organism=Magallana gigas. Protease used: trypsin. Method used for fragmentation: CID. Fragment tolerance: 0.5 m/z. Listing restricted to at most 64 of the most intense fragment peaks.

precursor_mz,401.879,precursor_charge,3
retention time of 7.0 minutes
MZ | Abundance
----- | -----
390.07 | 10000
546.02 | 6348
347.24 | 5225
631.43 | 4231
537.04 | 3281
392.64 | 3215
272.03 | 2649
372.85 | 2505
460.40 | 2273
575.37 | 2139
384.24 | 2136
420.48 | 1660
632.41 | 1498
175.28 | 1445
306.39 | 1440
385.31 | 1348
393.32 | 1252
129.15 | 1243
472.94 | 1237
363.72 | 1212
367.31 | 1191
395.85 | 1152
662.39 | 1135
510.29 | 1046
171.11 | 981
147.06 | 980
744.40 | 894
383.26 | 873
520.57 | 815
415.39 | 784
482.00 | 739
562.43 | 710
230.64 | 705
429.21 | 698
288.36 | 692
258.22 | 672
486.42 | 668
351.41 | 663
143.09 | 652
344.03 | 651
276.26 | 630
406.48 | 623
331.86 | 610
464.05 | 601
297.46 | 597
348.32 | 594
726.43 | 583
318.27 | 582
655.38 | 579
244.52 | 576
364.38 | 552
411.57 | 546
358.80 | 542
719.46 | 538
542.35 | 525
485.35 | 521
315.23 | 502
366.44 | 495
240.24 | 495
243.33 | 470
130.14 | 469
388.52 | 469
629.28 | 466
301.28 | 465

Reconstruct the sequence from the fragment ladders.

From precursor m/z 401.879 and charge 3+, the neutral mass comes to 1202.615 Da.

Here is the y series, read from the C-terminus and starting from water plus a proton (19.018):
y1 147.06: +128.04 = K/Q
y2 276.26: +129.20 = E
y3 347.24: +70.98 = A
y4 460.40: +113.16 = L/I
y5 575.37: +114.97 = D
y6 662.39: +87.02 = S
y7 719.46: +57.07 = G
Mass difference, last y ion to MH+: 484.16 = a gap that this step does not resolve

b series, reading in from the N-terminus, initial value a proton (1.007):
b? 485.35: +484.34 = a gap that this step does not resolve
b? 542.35: +57.00 = G
b? 629.28: +86.93 = S
b? 744.40: +115.12 = D

So far the sequence reads [484.34]GSDLAE(K/Q), with masses in place of the unread parts. L = Leu or Ile.

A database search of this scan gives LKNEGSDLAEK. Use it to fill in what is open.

484.34 = LKNE (calculated 484.265)
Calculated mass 1202.614 Da; observed 1202.615 Da.

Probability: 0.99
Explained peaks: y1 at 147.06 | y2 at 276.26 | y3 at 347.24 | y4 at 460.40 | y5 at 575.37 | y5++ at 288.36 | y6 at 662.39 | y6++ at 331.86 | y7 at 719.46 | y9++ at 482.00 | y10++ at 546.02 | b4 at 485.35 | b5 at 542.35 | b5++ at 272.03 | b6 at 629.28 | b6++ at 315.23 | b7 at 744.40 | b7++ at 372.85 | y1-H2O at 129.15 | y2-H2O at 258.22 | y9-H2O++ at 472.94 | y10-H2O++ at 537.04 | b6-H2O++ at 306.39 | b7-H2O++ at 363.72 | b8-H2O++ at 420.48